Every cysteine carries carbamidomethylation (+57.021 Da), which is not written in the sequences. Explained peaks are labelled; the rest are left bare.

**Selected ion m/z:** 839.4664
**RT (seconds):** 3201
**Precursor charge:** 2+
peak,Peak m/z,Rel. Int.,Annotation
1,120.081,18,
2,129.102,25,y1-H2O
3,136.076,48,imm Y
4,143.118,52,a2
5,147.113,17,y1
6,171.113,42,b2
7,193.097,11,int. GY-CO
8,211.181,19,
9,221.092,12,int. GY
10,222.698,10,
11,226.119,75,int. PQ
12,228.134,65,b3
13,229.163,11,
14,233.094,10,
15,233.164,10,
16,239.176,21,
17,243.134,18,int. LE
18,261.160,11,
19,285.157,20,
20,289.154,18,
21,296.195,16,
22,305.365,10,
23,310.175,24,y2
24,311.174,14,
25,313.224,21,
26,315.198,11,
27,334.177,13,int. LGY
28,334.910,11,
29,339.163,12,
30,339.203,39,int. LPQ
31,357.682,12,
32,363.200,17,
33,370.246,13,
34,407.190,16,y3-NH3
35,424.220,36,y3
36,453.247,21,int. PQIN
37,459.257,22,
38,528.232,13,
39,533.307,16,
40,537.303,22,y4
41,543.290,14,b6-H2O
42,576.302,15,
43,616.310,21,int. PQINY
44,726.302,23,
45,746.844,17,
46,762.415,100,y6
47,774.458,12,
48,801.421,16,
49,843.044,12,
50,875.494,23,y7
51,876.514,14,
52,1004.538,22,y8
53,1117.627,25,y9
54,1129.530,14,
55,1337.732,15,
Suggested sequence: GLGLGYLELPQINYK
Assignment confidence: confident
PTMs: none; Elemental formula: C79H124N18O22; Calculated monoisotopic mass: 1676.9138 Da; Precursor mass error: +2.7 ppm; Share of listed intensity explained: 61%; Bonds covered: 10 of 14; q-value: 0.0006; Taxon: Homo sapiens; Precursor neutral mass: 1676.918 Da; Cleavage: one end was not made by the enzyme

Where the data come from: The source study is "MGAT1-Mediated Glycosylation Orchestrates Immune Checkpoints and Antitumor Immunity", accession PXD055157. Derived from Homo sapiens. The sample: strain: MDA-MB-468; material: cell lysate; extract: anti-Flag immunopurification, on-bead digest. Digestion of the proteins employed trypsin. Fragmentation by HCD; spectra measured on Q Exactive Plus.